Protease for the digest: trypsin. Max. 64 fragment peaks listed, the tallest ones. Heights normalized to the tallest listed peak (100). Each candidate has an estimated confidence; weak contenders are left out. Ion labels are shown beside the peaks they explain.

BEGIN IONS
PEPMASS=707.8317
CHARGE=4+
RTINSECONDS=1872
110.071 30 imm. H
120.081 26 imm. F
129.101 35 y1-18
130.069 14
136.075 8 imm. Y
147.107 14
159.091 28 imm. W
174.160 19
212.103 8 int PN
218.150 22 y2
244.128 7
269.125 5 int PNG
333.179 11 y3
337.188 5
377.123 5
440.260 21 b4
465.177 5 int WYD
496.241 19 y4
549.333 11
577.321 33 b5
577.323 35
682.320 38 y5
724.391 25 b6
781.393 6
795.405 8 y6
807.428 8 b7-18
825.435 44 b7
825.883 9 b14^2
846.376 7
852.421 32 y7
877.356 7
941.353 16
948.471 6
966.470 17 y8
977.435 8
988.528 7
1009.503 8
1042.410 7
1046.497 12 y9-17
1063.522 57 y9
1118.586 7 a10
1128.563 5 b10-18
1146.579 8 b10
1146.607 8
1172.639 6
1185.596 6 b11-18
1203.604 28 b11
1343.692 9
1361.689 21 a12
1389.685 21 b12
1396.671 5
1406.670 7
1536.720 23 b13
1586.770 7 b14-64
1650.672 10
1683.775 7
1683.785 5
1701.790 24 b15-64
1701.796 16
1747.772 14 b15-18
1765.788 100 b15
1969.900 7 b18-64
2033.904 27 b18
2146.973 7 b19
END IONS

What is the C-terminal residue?
Lysine (K)

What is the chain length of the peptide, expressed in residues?
The peptide has 24 residues.

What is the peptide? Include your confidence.
#1 RPSVHFTPSHGWM[Oxidation]NDPNGLWYDAK - 95%

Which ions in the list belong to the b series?
b4, b5, b6, b7, b10, b11, b12, b13, b14, b15, b18 and b19.

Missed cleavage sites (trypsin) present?
None.

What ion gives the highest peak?
At m/z 1765.788: b15, corresponding to the first 15 residues (RPSVHFTPSHGWMND), charge 1+.